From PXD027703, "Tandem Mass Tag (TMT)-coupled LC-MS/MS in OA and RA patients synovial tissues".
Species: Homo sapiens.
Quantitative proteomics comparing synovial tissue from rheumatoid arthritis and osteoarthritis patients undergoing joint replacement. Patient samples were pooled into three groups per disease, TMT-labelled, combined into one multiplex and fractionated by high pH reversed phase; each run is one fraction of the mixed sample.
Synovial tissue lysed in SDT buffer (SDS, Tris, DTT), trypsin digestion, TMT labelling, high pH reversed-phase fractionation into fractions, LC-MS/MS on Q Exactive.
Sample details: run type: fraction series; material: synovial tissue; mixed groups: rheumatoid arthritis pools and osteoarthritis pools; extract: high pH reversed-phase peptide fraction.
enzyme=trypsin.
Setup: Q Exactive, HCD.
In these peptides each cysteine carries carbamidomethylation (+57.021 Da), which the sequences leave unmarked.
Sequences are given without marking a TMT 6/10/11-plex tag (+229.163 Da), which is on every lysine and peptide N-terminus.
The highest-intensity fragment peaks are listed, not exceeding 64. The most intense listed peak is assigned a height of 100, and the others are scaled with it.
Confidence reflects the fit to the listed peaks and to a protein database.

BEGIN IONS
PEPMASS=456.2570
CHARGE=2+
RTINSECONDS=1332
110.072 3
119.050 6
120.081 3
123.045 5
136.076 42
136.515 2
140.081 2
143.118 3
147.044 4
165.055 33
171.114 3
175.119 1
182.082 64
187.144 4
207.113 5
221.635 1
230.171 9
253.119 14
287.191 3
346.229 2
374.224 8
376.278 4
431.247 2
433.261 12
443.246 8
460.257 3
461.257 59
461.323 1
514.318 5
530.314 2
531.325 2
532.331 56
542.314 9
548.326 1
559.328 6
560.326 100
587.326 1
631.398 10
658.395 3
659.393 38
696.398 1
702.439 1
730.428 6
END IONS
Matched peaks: {"182.08": "y1 +Y", "253.12": "y2 +A", "287.19": "b1 +G", "374.22": "b2 +S", "461.26": "b3 +S", "560.33": "b4 +V", "659.39": "b5 +V", "730.43": "b6 +A", "443.25": "b3-H2O", "542.31": "b4-H2O", "346.23": "a2", "433.26": "a3", "532.33": "a4", "631.40": "a5", "702.44": "a6", "143.12": "internal VA-CO", "171.11": "internal VA", "136.08": "Imm-Y", "230.17": "intact tag"}
Matches:
- GSSVVAY	99%
Mods: only the fixed ones; Formula: C38[13C]4H67N8[15N]O13; Calculated monoisotopic mass: 910.4963 Da; Error: +3.5 ppm; Cleavage: one end was not made by the enzyme; Residues the ladder does not order: none